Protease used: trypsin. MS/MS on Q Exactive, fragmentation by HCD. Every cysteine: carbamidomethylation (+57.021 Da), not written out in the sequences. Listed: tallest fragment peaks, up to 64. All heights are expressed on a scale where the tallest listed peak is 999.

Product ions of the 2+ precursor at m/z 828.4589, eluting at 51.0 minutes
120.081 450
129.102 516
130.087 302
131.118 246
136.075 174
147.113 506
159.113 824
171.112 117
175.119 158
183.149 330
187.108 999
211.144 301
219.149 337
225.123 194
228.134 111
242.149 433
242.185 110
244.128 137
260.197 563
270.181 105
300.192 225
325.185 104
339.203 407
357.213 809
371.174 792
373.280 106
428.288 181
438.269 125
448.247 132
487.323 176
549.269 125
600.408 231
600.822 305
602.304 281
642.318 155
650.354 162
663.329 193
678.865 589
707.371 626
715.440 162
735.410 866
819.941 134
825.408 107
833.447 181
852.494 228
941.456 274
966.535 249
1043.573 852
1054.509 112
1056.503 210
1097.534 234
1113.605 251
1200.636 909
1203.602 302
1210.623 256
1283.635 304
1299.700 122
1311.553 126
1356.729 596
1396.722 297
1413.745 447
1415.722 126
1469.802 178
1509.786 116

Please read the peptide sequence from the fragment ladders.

A precursor at m/z 828.4589 with charge 2+ means a neutral mass of 1654.903 Da.

In the y series, reading runs from the C-terminus and begins at water plus a proton (19.018):
y1 147.113: +128.095 = K
y2 260.197: +113.084 = L/I
y3 373.280: +113.083 = L/I
y4 487.323: +114.043 = N
y5 600.408: +113.085 = L/I
y6 715.440: +115.032 = D
y7 852.494: +137.054 = H
y8 966.535: +114.041 = N
y9 1113.605: +147.070 = F
y10 1200.636: +87.031 = S
y11 1299.700: +99.064 = V
y12 1356.729: +57.029 = G
y13 1469.802: +113.073 = L/I
Final y -> MH+: 186.11 = perhaps S + V (order unknown)

The b ions, taken from the N-terminus, build up from a proton (1.007):
b2 187.108: +186.101 = perhaps S + V (order unknown)
b3 300.192: +113.084 = L/I
b4 357.213: +57.021 = G
b? 1056.503: +699.290 = an unassigned stretch
b? 1283.635: +227.132 = perhaps A + R, or L/I + N, or Q + V (order unknown)
b? 1396.722: +113.087 = L/I
The last b ion falls 241.18 short of MH+ minus water, which corresponds to perhaps K + L/I (order unknown)

Putting the steps together: <186.101>LGVSFNHDLNLLK. This is not a full sequence. L stands for leucine or isoleucine, which have the same mass.

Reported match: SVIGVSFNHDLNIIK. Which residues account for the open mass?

186.101 Da is SV, whose residues add up to 186.100.
The whole peptide comes to 1654.904 Da, against 1654.903 measured.

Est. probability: 0.99
Fragment annotation: b2 = 187.108, y10 = 1200.636, y13(2+) = 735.410, a2 = 159.113, b4 = 357.213, y12 = 1356.729, y12(2+) = 678.865, y2 = 260.197, y1-H2O = 129.102, y1 = 147.113, imm(F) = 120.081, b4-H2O = 339.203, y10(2+) = 600.822, b12 = 1283.635, y1-NH3 = 130.087, b13 = 1396.722, y9 = 1113.605, y8 = 966.535, y5 = 600.408, y7 = 852.494, b3 = 300.192, b10 = 1056.503, y13 = 1469.802, y4 = 487.323, y6 = 715.440, y11(2+) = 650.354, b12(2+) = 642.318, internal GVS = 244.128, precursor-NH3(2+) = 819.941, b5-H2O = 438.269, y11 = 1299.700, internal IG = 171.112, internal LN = 228.134, y2-H2O = 242.185, y3 = 373.280, internal VIG = 270.181